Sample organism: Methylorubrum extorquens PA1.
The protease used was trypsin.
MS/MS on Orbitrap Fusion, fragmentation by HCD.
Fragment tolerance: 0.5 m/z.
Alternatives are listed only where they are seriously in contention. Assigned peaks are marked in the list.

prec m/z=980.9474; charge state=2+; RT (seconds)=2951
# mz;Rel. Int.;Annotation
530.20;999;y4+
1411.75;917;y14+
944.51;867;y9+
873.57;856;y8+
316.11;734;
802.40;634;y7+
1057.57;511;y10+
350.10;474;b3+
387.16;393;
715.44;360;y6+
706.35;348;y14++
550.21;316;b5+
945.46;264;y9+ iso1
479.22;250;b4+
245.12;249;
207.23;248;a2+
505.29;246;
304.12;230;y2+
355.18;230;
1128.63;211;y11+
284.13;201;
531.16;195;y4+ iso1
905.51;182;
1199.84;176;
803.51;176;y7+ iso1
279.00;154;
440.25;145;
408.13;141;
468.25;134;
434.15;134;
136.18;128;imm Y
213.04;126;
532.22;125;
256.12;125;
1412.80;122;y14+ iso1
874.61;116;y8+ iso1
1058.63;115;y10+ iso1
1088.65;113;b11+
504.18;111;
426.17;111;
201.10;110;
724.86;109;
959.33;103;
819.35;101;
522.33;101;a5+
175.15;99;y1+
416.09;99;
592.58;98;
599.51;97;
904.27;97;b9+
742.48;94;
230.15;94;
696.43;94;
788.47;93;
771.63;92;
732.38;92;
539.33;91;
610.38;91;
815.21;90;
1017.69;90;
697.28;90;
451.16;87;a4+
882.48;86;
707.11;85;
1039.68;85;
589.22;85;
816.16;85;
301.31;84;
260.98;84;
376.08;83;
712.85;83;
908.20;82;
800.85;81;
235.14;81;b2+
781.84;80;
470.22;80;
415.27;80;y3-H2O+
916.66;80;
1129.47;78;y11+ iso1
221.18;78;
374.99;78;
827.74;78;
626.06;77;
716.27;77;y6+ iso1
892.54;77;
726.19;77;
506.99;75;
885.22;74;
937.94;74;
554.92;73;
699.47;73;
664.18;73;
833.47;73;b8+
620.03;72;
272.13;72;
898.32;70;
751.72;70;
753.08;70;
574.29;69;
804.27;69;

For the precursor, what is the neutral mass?
Result 1959.880 Da; calc: (m/z − 1.00728) × 2.

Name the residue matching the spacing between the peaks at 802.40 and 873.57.
For a gap of 71.17, the match is alanine (A), with residue mass 71.04.

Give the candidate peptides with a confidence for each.
AYDEAPDAALAASGQPEER
Conf.: 0.99

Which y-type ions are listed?
y1, y2, y4, y6, y7, y8, y9, y10, y11 and y14.

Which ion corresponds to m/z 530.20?
That peak, m/z 530.20, is y4+: the last 4 residues (PEER), charge 1+.